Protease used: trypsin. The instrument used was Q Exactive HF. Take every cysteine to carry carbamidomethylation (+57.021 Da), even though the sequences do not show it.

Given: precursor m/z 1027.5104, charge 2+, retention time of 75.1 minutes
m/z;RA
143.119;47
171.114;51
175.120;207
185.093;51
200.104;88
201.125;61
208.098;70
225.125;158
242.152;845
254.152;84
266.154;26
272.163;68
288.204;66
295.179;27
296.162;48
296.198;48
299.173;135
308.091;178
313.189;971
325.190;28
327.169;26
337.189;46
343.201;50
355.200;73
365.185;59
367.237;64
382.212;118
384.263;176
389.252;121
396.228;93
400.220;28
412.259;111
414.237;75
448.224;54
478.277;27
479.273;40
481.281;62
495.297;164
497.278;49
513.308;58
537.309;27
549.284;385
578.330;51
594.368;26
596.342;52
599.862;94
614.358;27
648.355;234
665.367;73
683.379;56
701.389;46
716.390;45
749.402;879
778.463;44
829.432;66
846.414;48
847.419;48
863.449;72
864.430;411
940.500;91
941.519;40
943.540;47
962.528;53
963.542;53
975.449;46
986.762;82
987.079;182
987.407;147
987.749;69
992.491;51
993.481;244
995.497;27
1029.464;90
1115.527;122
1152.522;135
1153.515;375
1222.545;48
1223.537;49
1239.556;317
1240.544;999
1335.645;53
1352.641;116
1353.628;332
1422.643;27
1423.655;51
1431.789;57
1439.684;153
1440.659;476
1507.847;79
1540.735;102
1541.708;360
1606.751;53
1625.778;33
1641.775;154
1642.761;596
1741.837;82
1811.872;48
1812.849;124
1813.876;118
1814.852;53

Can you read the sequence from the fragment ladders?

A precursor at m/z 1027.5104 with charge 2+ means a neutral mass of 2053.006 Da.

y ladder from the C-terminus, baseline water + proton = 19.018:
y1 175.120: +156.102 = R
y2 288.204: +113.084 = L/I
y3 389.252: +101.048 = T
y4 549.284: +160.032 = C(+57.02)
y5 648.355: +99.071 = V
y6 749.402: +101.047 = T
y7 864.430: +115.028 = a gap consistent with D
y8 993.481: +129.051 = E
y9 1153.515: +160.034 = C(+57.02)
y10 1240.544: +87.029 = S
y11 1353.628: +113.084 = L/I
y12 1440.659: +87.031 = S
y13 1541.708: +101.049 = T
y14 1642.761: +101.053 = T
y15 1741.837: +99.076 = V
MH+ exceeds the last y ion by 312.18, corresponding to an unresolved gap

The b series goes from the N-terminus, and its starting value is a proton (1.007):
b2 242.152: +241.145 = a mass that would fit L/I + Q
b3 313.189: +71.037 = A
b4 412.259: +99.070 = V
b5 513.308: +101.049 = T
b6 614.358: +101.050 = T
b7 701.389: +87.031 = S

So far the sequence reads (241.145 Da)AVTTSLSCE(115.028 Da)TVCTLR, with masses in place of the unread parts. L = Leu or Ile.

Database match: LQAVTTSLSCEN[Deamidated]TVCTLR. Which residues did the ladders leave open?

241.145 Da is LQ, whose residues add up to 241.143.
115.028 Da is N[Deamidated], whose residues add up to 115.027.
Whole peptide: calculated 2052.982 Da, measured 2053.006.

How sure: high, 99%
Fragment assignments:
internal-AV-CO: 143.119
internal-AV: 171.114
y1: 175.120
internal-QA: 200.104
internal-VT: 201.125
b2-NH3: 225.125
b2: 242.152
internal-AVT-H2O: 254.152
internal-AVT: 272.163
y2: 288.204
b3-H2O: 295.179
b3-NH3: 296.162
internal-QAV: 299.173
b3: 313.189
a4: 384.263
y3: 389.252
internal-QAVT: 400.220
b4: 412.259
b5-H2O: 495.297
b5: 513.308
y4: 549.284
b6-H2O: 596.342
b6: 614.358
y5: 648.355
b7-H2O: 683.379
b7: 701.389
y6: 749.402
y7-H2O: 846.414
y7-H2O isotope: 847.419
y7: 864.430
y8: 993.481
y9: 1153.515
y10-H2O: 1222.545
y10: 1240.544
y11: 1353.628
y12-H2O: 1422.643
y12: 1440.659
y13: 1541.708
y14: 1642.761
y15: 1741.837
y16: 1812.849